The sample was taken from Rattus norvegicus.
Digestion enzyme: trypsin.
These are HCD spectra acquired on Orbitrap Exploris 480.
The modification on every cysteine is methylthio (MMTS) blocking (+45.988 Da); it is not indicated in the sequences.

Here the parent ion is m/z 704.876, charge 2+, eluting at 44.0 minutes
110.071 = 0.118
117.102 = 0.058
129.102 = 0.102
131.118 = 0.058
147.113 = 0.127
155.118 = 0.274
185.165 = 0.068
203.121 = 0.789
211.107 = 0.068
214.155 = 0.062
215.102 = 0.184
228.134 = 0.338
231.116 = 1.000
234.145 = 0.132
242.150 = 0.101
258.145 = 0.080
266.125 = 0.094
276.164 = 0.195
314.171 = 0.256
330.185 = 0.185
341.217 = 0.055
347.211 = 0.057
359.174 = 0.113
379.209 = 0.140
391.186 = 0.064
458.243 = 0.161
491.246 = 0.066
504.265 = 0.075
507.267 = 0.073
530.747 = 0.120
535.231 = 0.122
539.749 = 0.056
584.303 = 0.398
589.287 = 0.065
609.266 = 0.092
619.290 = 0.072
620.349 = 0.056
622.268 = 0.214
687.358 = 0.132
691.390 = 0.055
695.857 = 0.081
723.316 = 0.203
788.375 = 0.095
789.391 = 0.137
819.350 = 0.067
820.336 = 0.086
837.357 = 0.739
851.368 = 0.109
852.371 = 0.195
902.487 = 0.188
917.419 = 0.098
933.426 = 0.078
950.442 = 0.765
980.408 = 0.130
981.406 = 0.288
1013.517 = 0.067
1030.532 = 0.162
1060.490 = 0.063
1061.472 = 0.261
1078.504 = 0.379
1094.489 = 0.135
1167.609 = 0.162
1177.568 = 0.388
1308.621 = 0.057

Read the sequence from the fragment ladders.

The precursor ion at m/z 704.876 carries charge 2+, so its neutral mass is 1407.737 Da.

Start at 19.018 (water plus a proton) and follow the y series from the C-terminus:
y1 147.113: +128.095 = K
y3 391.186: +244.073 = possibly D + E, or M(+15.99) + P
y4 504.265: +113.079 = L/I
y5 619.290: +115.025 = D
y7 789.391: +170.101 = possibly A + V, or G + L/I
y8 902.487: +113.096 = L/I
y9 1030.532: +128.045 = Q
y10 1167.609: +137.077 = H
From the final y ion to the full peptide (MH+): 241.14 = possibly L/I + Q

b series, N-terminal end first, starting from the mass of a proton (1.007):
b2 242.150: +241.143 = possibly L/I + Q
b3 379.209: +137.059 = H
b4 507.267: +128.058 = Q
b5 620.349: +113.082 = L/I
b6 691.390: +71.041 = A

b 691.390 plus y 619.290 differs from the neutral mass plus two protons by 99.07 = V

The steps fix [241.143 Da]HQLAVDL[244.073 Da]K, where a mass stands for residues that they leave open. L stands for leucine or isoleucine, which have the same mass.

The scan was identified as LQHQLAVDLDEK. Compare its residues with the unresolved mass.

241.143 = LQ (calculated 241.143)
244.073 = DE (calculated 244.070)
Total: 1407.736 Da calculated, 1407.737 Da from the precursor.

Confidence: very strong
What each peak is:
  110.071 immonium H
  129.102 y(1)-H2O
  147.113 y(1)
  214.155 a(2)
  242.150 b(2)
  258.145 y(2)-H2O
  379.209 b(3)
  391.186 y(3)
  504.265 y(4)
  507.267 b(4)
  584.303 y(10) 2+
  619.290 y(5)
  620.349 b(5)
  691.390 b(6)
  789.391 y(7)
  902.487 y(8)
  1013.517 y(9)-NH3
  1030.532 y(9)
  1167.609 y(10)
Further peaks fit a co-eluting peptide: VMVQINTSGEDSK [z=2] - b(2) 231.116, y(2) 234.145, b(3) 330.185, b(4) 458.243, y(5) 535.231, y(6) 622.268, y(7) 723.316, y(8) 837.357, y(9) 950.442, y(10) 1078.504, y(11) 1177.568